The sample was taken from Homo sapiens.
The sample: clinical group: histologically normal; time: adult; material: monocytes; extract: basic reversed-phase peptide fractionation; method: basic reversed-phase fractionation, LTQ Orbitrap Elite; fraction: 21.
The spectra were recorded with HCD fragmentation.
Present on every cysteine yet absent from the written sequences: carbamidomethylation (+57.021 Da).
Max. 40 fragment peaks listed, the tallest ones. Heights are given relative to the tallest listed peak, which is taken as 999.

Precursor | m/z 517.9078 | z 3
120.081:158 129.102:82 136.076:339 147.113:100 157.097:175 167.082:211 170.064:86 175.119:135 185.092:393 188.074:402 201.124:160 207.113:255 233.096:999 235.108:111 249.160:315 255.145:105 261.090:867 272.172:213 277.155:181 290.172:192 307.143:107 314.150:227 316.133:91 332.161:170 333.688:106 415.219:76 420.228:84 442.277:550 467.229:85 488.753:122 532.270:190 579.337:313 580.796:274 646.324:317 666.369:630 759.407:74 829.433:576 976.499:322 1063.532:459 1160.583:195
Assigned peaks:
- 175.119: y1
- 272.172: y2
- 442.277: y4
- 579.337: y5
- 290.172: y5²⁺
- 666.369: y6
- 333.688: y6²⁺
- 829.433: y7
- 415.219: y7²⁺
- 976.499: y8
- 488.753: y8²⁺
- 1063.532: y9
- 532.270: y9²⁺
- 1160.583: y10
- 580.796: y10²⁺
- 261.090: b2
- 255.145: y2-NH3
- 233.096: a2
- 157.097: internal PS-CO
- 167.082: internal PS-H2O
- 185.092: internal PS
- 207.113: internal SF-CO
- 235.108: internal SF
- 314.150: internal PSF-H2O
- 316.133: internal MPS
- 332.161: internal PSF
- 120.081: immonium F
- 136.076: immonium Y
Peptide candidates:
1) MEMPSFYSHGLPR	99%
PTMs: none
Precursor error: +0.4 ppm
Intensity explained: 81%
From protein: Double-stranded RNA-specific adenosine deaminase (ADAR, P55265)
Order not fixed by the main ion series: M1-E2, G10-L11